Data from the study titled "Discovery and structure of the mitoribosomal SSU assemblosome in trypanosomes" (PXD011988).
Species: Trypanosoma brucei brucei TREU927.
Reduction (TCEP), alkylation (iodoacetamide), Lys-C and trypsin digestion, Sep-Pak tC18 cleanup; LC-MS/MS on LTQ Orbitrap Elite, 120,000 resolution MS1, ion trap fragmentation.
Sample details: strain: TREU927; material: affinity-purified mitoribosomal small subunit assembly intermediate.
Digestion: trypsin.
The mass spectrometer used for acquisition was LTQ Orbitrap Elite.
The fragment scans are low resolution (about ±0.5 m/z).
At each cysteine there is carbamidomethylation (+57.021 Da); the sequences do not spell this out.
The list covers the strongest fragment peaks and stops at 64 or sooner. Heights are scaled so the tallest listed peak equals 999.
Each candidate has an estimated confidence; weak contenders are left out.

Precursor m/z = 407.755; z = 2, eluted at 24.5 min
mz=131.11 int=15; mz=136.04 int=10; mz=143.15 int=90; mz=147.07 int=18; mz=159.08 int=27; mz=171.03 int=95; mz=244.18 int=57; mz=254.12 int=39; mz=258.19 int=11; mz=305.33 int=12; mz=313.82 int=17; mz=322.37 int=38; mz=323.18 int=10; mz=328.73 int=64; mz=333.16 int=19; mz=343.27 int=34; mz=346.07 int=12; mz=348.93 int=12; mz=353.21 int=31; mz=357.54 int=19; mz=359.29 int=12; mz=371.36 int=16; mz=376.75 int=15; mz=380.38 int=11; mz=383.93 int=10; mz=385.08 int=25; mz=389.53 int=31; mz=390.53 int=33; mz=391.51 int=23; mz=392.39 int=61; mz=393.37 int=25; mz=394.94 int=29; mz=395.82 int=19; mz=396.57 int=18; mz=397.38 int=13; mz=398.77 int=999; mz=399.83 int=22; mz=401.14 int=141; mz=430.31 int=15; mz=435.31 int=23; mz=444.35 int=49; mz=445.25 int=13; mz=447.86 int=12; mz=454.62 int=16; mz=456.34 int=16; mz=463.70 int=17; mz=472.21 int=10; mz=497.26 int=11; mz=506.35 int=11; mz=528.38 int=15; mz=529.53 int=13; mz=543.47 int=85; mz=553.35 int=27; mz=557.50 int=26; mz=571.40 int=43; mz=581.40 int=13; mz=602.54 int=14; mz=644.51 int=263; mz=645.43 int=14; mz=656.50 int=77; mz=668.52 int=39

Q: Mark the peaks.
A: 244.18 y2 +PK; 343.27 y3 +V; 557.50 y5 +LT; 644.51 y6 +S; 171.03 b2 +GL; 571.40 b6; 668.52 b7 +P; 353.21 b4-18; 553.35 b6-18; 143.15 a2; 543.47 a6; 398.77 precursor-18(2+); 645.43 y6 iso1

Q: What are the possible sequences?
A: {"GLSLTVPK": "98%"}

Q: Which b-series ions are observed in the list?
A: b2, b6 and b7.

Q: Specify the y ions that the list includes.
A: y2, y3, y5 and y6.

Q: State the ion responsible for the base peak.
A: At m/z 398.77: precursor-18(2+), corresponding to the whole peptide after loss of water.

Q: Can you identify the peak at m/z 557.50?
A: Assignment for m/z 557.50: y5, i.e. the last 5 residues (LTVPK), charge 1+.